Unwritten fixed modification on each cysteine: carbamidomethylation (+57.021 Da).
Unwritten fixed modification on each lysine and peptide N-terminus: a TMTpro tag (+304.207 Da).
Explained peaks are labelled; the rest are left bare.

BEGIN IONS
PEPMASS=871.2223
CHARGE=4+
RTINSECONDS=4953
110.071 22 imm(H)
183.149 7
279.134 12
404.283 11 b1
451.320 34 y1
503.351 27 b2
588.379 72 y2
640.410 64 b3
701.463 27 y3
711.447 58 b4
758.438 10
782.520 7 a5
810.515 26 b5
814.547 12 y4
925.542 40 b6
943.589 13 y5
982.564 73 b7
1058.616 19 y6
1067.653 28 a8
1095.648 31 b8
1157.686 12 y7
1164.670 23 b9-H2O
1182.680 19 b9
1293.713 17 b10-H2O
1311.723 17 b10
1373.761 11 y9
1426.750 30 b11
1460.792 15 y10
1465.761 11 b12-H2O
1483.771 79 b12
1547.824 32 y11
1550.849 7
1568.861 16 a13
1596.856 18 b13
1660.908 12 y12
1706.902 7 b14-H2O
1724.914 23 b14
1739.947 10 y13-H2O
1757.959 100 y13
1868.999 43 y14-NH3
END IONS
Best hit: VVHAVDGLSEN(+0.98)GIQPLSSSEVDELIHK
Conf.: confident, 98%
PTMs: deamidation on N11
Molecular formula: C140[13C]14H251N35[15N]4O51
Theoretical neutral mass: 3480.8597 Da
Mass error: +0.1 ppm
Explained intensity: 97%
Bonds covered: 25 of 26
Source protein: Paralemmin-1 (Palm, Q920Q0)
Neutral mass: 3480.860 Da
Order not fixed by the main ion series: S19-E20

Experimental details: This one is from Rattus norvegicus. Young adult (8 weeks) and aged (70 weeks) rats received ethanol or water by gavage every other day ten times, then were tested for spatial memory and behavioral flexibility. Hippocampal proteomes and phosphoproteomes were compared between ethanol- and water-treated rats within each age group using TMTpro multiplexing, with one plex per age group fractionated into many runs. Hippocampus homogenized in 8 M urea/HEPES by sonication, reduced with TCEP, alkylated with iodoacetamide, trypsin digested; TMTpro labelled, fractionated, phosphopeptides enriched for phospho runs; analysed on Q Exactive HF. Experimental condition: material: hippocampus; time: aged (70 weeks old at start); tmt mix: ethanol gavage and water gavage rats; fraction: 18. enzyme=trypsin. Instrument of acquisition: Q Exactive HF.